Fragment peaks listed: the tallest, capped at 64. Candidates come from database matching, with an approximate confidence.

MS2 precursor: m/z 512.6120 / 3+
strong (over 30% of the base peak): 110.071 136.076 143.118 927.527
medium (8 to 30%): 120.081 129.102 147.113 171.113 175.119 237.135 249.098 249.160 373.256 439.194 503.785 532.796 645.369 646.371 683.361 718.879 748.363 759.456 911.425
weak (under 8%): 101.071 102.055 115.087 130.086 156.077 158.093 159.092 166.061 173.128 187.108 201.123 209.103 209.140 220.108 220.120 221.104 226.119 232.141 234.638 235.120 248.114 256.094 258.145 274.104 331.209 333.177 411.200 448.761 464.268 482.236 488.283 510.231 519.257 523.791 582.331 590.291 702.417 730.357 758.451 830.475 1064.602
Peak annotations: imm(Q) (101.071), imm(H) (110.071), a2 (143.118), y1-NH3 (158.093), b2 (171.113), y1 (175.119), VH-CO internal (209.140), PQ internal (226.119), HP internal (235.120), VH internal (237.135), ASD-H2O internal (256.094), b3 (258.145), ASD internal (274.104), y3 (373.256), SDVH internal (439.194), y8 2+ (464.268), y4 (488.283), y9-H2O 2+ (523.791), y9 2+ (532.796), y10 2+ (582.331), y12 2+ (683.361), y6 (702.417), y13 2+ (718.879), y7 (830.475), y8 (927.527)
Best match: VASDVHPQTLDVVR - almost certain, 99%
Error: +2.5 ppm; Share of listed intensity explained: 57%; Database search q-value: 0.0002; Peptide ends: one end was not made by the enzyme; Residues whose order the peaks leave open: T9-L10

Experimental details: The enzyme used for digestion was trypsin. Fragmentation mode: HCD.